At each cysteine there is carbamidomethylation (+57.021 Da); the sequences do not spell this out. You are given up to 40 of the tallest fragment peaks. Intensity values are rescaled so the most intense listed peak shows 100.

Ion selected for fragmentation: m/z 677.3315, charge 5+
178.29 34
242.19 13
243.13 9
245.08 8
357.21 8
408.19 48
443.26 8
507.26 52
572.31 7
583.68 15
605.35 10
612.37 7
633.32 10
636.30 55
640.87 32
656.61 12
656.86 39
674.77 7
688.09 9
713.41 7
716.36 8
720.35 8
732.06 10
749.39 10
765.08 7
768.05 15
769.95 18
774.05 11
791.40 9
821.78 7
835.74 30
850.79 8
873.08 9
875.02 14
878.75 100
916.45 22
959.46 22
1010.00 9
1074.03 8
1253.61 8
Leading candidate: DKLAAITDW(diox)TAENVHHAIQATADELEVGM(ox)GK, probability 30%
Precursor neutral mass: 3381.621 Da
Assigned peaks: 242.19 [KL internal], 243.13 [EL internal], 245.08 [DE internal], 357.21 [b3], 408.19 [y4], 443.26 [y5-CH4SO], 507.26 [y5], 572.31 [y6-CH4SO], 612.37 [b6], 636.30 [y6], 716.36 [b19+++], 749.39 [y7], 835.74 [b23+++], 878.75 [b24+++], 916.45 [b25+++], 959.46 [b26+++], 1010.00 [b18++], 1074.03 [b19++]

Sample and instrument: Source organism: Escherichia coli. The sample: fraction: peptide SEC fraction 6. The proteins underwent trypsin digestion. Fragment spectra were generated by HCD and measured on Orbitrap Fusion Lumos.